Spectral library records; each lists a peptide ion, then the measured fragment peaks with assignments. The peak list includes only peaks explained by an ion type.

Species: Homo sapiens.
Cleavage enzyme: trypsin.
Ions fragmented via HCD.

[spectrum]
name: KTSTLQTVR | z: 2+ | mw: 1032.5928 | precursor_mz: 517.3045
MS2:
101.108 9 "a1"
175.119 37 "y1"
212.140 8 "b2-H2O"
230.150 13 "b2"
375.236 9 "y3"
503.295 12 "y4"
508.297 21 "precursor-H2O++"
508.794 22 "precursor-NH3++"
616.378 8 "y5"
717.423 16 "y6"
760.423 4 "b7"
804.459 90 "y7"
887.497 19 "y8-H2O"
905.507 100 "y8"
Reliability: 0.99